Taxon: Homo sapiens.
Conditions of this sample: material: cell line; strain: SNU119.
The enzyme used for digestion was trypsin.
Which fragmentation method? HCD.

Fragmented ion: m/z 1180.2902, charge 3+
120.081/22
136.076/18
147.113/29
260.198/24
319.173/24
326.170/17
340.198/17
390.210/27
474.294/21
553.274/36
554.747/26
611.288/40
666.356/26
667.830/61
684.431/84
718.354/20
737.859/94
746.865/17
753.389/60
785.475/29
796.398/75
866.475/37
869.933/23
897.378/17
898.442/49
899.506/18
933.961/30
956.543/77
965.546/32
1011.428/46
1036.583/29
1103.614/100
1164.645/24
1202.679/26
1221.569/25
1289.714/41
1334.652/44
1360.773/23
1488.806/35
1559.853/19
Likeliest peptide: [+43.0058]-GDNPNKPMNPLITGVFGAIAGAASVFGNTPLDVIK
ID confidence: 99%
Precursor error: +5.6 ppm; Intensity explained: 75%; Taxon: Homo sapiens; Precursor neutral mass: 3537.849 Da
Labelled peaks: 1103.61: y10 | 737.86: b14-H2O^2 | 684.43: y6 | 956.54: y9 | 796.40: b15^2 | 667.83: b12^2 | 898.44: b17^2 | 1011.43: b9 | 1334.65: b12 | 1289.71: y12 | 611.29: b11^2 | 1488.81: y15 | 933.96: b18^2 | 785.48: y7 | 147.11: y1 | 1202.68: y11 | 554.75: b10^2 | 1221.57: b11 | 260.20: y2 | 869.93: b16^2 | 120.08: immonium F | 474.29: y4 | 718.35: b13^2 | 1559.85: y16 | 326.17: internal-PLD | 340.20: internal-PNK | 746.87: b14^2